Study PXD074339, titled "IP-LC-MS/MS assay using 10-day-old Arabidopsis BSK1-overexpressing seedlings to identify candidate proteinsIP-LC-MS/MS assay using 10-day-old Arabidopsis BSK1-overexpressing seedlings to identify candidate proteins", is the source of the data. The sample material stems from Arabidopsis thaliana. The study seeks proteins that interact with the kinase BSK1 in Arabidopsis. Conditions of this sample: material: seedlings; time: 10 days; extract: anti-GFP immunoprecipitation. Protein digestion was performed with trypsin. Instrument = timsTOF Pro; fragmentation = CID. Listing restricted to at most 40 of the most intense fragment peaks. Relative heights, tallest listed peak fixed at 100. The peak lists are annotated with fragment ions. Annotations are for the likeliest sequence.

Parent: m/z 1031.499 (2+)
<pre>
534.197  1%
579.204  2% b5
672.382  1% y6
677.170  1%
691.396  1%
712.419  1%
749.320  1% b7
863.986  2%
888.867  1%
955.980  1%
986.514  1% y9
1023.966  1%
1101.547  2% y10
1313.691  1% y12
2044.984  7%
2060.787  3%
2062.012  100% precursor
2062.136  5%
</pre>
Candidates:
- YDDNAAVVIDQEGNPKGTR - highly likely, 90%
Calculated mass: 2060.9763 Da; Intensity explained: 82%; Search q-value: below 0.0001; Protein match: Large ribosomal subunit protein uL14c (rpl14, P56792); Protein's organism: Arabidopsis thaliana; Residues whose order the peaks leave open: Y1-A5, A6-V7, V8-I9, Q11-G13, N14-R19